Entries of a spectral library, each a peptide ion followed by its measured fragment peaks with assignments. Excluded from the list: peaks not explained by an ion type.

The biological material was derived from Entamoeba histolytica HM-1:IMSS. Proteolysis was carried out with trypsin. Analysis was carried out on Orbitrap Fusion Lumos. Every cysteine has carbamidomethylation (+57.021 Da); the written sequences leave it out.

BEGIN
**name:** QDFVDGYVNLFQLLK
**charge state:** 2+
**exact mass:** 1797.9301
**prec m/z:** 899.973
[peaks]
200.140 (67)[int NL-CO] 214.119 (61)[int VN] 216.098 (165)[a2+]
219.149 (211)[int FV-CO] 226.082 (341)[b2-H2O+] 227.067 (229)[b2-NH3+]
228.134 (48)[int NL] 235.108 (74)[int DF-CO] 244.093 (1000)[b2+]
247.144 (102)[int FV] 260.197 (160)[y2+] 263.103 (82)[int DF]
276.134 (129)[int FQ] 327.202 (91)[int VNL] 336.119 (76)[int DGY]
362.171 (93)[int DFV] 363.168 (91)[a3+] 373.150 (251)[b3-H2O+]
373.283 (169)[y3+] 374.134 (316)[b3-NH3+] 375.202 (83)[int NLF]
389.219 (148)[int LFQ] 391.161 (986)[b3+] 435.189 (75)[int VDGY]
462.236 (62)[a4+] 472.219 (103)[b4-H2O+] 473.202 (183)[b4-NH3+]
483.330 (95)[y4-H2O+] 484.314 (63)[y4-NH3+] 490.230 (69)[b4+]
501.339 (291)[y4+] 502.302 (72)[int LFQL] 503.262 (57)[int NLFQ]
587.244 (199)[b5-H2O+] 605.260 (44)[b5+] 644.265 (57)[b6-H2O+]
645.249 (102)[b6-NH3+] 648.408 (353)[y5+] 761.492 (172)[y6+]
807.332 (99)[b7-H2O+] 858.507 (42)[y7-NH3+] 875.535 (425)[y7+]
890.960 (114)[precursor-H2O++] 891.468 (202)[precursor-NH3++] 974.604 (445)[y8+]
1020.440 (66)[b9-H2O+] 1133.528 (68)[b10-H2O+] 1137.663 (182)[y9+]
1194.688 (555)[y10+] 1292.698 (70)[y11-NH3+] 1309.714 (875)[y11+]
1408.796 (224)[y12+] 1555.844 (157)[y13+] 1670.866 (43)[y14+]
END
Confidence: 99%

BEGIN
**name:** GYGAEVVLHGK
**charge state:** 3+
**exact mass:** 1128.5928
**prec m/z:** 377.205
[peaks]
129.066 (188)[int GA] 129.102 (135)[y1-H2O+] 130.086 (43)[y1-NH3+]
136.076 (1000)[imm. Y] 147.113 (92)[y1+] 173.092 (42)[int AE-CO]
193.097 (647)[a2+] 195.088 (23)[int HG] 201.087 (35)[int AE]
201.123 (33)[int EV-CO] 204.134 (100)[y2+] 221.092 (52)[b2+]
229.118 (18)[int EV] 251.151 (46)[int LH] 258.108 (111)[int GAE]
278.113 (20)[b3+] 308.170 (13)[int LHG] 323.183 (39)[y3-H2O+]
326.710 (13)[y6++] 341.193 (194)[y3+] 350.219 (31)[int VLH]
357.177 (29)[int GAEV] 382.227 (46)[y7-H2O++] 426.750 (19)[y8++]
449.288 (13)[int VVLH] 454.277 (113)[y4+] 553.346 (147)[y5+]
652.413 (119)[y6+] 763.447 (29)[y7-H2O+] 781.455 (48)[y7+]
END
Confidence: 99%